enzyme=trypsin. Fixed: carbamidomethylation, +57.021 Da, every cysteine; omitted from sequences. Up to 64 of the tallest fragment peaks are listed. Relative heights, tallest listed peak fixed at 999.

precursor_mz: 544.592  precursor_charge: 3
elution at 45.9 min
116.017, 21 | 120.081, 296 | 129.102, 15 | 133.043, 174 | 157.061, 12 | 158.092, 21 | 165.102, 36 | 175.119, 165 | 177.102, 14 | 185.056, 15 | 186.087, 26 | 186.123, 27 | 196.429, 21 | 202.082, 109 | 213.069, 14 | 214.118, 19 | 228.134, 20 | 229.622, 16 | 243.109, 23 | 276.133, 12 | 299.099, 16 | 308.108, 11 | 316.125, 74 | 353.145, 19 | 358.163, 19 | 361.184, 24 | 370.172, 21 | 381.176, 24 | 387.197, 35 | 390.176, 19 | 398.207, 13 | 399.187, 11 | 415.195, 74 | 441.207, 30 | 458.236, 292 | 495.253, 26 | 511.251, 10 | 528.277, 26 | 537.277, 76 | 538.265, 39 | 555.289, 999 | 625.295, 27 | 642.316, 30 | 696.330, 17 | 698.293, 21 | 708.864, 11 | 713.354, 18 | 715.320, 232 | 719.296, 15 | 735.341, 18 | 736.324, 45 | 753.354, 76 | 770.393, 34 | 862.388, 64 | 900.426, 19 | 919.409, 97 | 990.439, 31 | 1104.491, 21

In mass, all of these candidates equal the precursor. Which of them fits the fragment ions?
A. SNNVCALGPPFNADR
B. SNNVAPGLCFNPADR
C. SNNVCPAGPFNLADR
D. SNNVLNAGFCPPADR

The answer is D. Tally of matched b and y ions: 5 for A, 7 for B, 5 for C and 17 for D.

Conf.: confident, 99%
Peak annotations:
y5: 555.289
F immonium: 120.081
y4: 458.236
y6: 715.320
C(cam) immonium: 133.043
y1: 175.119
b2: 202.082
y8: 919.409
b8-NH3: 753.354
y5-H2O: 537.277
b3: 316.125
b4: 415.195
y7: 862.388
y5-NH3: 538.265
a4: 387.197
y9: 990.439
y4-NH3: 441.207
b6: 642.316
int NV-CO: 186.123
b6-NH3: 625.295
int NA: 186.087
b5: 528.277
y3: 361.184
int PPAD: 381.176
int NAG: 243.109
y10: 1104.491
y1-NH3: 158.092
y6-NH3: 698.293
int LN: 228.134
b9-NH3: 900.426
int NAGF: 390.176
y6++: 358.163
int NV: 214.118
b7: 713.354
b7-NH3: 696.330
b3-NH3: 299.099
y4++: 229.622
b2-NH3: 185.056
int AGF: 276.133
int FC: 308.108
b5-NH3: 511.251